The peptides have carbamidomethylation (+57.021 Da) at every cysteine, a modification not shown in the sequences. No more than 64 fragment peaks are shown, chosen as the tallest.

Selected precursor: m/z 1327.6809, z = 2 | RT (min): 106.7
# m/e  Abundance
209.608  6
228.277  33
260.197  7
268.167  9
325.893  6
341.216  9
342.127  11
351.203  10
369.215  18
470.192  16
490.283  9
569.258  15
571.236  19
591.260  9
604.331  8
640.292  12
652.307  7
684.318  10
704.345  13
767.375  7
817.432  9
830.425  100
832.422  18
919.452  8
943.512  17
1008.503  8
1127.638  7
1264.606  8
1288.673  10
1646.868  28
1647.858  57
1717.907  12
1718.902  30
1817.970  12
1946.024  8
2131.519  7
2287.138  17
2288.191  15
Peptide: GPLTPDEGAVAPVYCALLPENTEIK
Confidence: 0.90
Precursor error: +6.1 ppm
Explained intensity: 54%
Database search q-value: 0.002
Protein match: carbonyl reductase (NADPH) (DBV15_11089, A0A4S2JD03)
Location: 236-260
Precursor neutral mass: 2653.347 Da
Matched peaks: y7 at 830.425, y14 at 1646.868, int PENTE at 571.236, b4 at 369.215, y8 at 943.512, int PDEGA at 470.192, int PDEGAV at 569.258, int PVYCAL at 704.345, y15 at 1717.907, b4-18 at 351.203, int PENTEI at 684.318, b3 at 268.167, int PVYCA at 591.260, y4 at 490.283, y5 at 604.331, b10-18 at 919.452, b11 at 1008.503, y2 at 260.197, y10 at 1127.638

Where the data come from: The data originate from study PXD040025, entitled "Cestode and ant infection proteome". Origin (species): Temnothorax nylanderi. The sample was digested using trypsin. Acquisition: HCD on Q Exactive HF.